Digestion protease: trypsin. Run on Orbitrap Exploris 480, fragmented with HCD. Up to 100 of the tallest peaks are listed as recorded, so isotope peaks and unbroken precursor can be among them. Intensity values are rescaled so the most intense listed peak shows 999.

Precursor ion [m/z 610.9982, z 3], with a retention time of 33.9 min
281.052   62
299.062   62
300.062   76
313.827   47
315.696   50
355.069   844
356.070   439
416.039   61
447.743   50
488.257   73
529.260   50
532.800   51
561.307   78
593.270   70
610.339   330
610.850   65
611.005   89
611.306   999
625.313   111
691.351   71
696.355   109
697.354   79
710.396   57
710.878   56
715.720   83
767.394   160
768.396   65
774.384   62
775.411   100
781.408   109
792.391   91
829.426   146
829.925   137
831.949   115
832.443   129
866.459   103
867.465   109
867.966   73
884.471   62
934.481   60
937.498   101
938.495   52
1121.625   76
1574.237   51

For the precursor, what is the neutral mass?
1829.973 Da, calculated as (m/z − 1.00728) × 3.

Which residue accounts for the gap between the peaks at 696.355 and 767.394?
A residue mass of 71.037, that of alanine (A), matches the observed gap of 71.039.

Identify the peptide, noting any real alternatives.
PALEDAIALAVAAHQGQR 0.99

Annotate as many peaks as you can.
488.26 y4, 561.31 y11^2, 625.31 y5, 696.36 y6, 697.35 y6 M+1, 710.88 y14^2, 767.39 y7, 768.40 y7 M+1, 775.41 y15^2, 781.41 b8, 831.95 y16^2, 866.46 y8, 867.47 y17^2, 867.97 y17^2 M+1, 937.50 y9, 938.50 y9 M+1, 1121.63 y11

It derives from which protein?
GTP pyrophosphokinase (MXAN_1364, Q1DCK2), residues 2 to 19.

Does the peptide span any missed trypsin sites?
No missed cleavages.